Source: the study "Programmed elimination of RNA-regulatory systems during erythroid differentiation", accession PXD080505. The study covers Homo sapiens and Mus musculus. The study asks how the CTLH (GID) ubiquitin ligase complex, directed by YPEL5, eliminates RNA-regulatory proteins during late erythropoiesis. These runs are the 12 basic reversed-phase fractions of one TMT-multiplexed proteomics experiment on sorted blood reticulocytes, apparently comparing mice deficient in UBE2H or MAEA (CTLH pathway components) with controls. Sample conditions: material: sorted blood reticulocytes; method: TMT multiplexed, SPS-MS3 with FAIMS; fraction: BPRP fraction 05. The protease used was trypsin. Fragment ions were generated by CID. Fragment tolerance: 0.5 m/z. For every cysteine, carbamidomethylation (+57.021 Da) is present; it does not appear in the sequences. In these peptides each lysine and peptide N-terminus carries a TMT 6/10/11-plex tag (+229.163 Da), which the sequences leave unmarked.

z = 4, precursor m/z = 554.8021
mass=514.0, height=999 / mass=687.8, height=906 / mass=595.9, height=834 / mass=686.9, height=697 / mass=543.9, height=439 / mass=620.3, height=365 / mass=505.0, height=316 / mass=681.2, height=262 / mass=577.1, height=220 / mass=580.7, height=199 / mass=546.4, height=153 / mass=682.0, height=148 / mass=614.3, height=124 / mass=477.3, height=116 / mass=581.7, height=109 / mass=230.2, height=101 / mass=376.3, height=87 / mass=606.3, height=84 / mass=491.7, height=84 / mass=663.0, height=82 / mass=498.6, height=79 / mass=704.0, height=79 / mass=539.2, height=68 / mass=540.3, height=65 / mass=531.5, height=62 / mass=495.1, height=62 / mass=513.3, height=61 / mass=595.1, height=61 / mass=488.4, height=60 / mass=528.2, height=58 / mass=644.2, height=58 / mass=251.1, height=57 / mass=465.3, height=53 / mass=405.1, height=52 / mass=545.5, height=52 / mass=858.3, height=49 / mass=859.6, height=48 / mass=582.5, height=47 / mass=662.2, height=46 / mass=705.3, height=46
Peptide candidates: unknown